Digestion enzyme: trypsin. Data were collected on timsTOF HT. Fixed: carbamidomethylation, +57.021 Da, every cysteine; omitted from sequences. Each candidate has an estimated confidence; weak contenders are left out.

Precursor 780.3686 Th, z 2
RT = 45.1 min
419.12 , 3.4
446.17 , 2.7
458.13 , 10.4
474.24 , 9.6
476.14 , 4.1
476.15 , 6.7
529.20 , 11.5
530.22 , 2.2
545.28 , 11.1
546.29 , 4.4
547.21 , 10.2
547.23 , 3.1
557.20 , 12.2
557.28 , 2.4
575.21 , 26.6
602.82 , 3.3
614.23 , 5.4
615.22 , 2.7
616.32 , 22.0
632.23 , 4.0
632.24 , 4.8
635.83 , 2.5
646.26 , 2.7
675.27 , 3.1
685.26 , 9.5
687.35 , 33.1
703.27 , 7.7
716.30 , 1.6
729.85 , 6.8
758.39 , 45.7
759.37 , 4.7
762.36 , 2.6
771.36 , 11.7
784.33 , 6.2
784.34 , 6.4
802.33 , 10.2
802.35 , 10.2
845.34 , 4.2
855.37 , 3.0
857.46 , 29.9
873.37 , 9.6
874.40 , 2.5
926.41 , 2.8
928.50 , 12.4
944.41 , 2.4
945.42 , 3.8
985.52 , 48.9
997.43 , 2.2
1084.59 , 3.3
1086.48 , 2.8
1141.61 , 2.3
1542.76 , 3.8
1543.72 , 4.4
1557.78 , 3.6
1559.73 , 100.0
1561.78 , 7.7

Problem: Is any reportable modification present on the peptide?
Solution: None to report.

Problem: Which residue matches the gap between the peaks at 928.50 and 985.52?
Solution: With a residue mass of 57.02, glycine (G) matches the gap of 57.02.

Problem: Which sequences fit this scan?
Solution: ECEGVGAVAAAAGGGGAR, probability 0.99

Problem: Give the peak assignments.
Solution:
mz,ion
474.24,y6
545.28,y7
616.32,y8
687.35,y9
758.39,y10
857.46,y11
928.50,y12
985.52,y13
1084.59,y14
1141.61,y15
635.83,y16 2+
419.12,b3
476.15,b4
575.21,b5
632.24,b6
703.27,b7
802.33,b8
873.37,b9
944.41,b10
1086.48,b12
458.13,b4-H2O
557.20,b5-H2O
614.23,b6-H2O
685.26,b7-H2O
784.33,b8-H2O
855.37,b9-H2O
926.41,b10-H2O
997.43,b11-H2O
547.21,a5
771.36,parent-H2O 2+
1559.73,parent
446.17,int CEGV

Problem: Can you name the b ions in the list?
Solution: b3, b4, b5, b6, b7, b8, b9, b10 and b12.